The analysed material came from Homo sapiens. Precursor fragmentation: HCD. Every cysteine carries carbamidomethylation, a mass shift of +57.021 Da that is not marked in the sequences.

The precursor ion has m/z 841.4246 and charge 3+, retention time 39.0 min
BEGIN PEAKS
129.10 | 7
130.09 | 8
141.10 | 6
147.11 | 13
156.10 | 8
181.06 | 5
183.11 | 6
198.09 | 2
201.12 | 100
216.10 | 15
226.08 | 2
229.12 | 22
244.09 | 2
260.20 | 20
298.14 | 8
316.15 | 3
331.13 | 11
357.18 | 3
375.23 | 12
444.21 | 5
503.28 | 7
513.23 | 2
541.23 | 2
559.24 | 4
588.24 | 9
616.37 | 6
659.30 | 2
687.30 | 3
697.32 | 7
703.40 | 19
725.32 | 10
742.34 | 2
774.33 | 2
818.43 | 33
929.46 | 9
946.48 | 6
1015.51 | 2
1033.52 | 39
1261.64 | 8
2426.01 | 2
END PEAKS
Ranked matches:
1. (+42.01)-ATEVLSGYLERDISQDSLQDIK 90%
PTMs: acetylation on the N-terminus; Formula: C108H176N28O41; Error: -1.1 ppm; Cleavages seen: 9 of 21; Protein: E3 ubiquitin-protein ligase ARIH1 (ARIH1, Q9Y4X5); Location: 501-522; Species: Homo sapiens
Peaks accounted for: 147.11 is y1 +K, 260.20 is y2 +I, 375.23 is y3 +D, 503.28 is y4 +Q, 616.37 is y5 +L, 703.40 is y6 +S, 818.43 is y7 +D, 946.48 is y8 +Q, 1033.52 is y9 +S, 129.10 is y1-18, 130.09 is y1-17, 929.46 is y8-17, 1015.51 is y9-18, 316.15 is a3, 1261.64 is precursor^2, 183.11 is internal-LS-18, 198.09 is internal-SQ-18, 201.12 is internal-LS, 216.10 is internal-SQ, 229.12 is internal-EV, 244.09 is internal-QD, 331.13 is internal-SQD, 357.18 is internal-LQD, 444.21 is internal-DISQ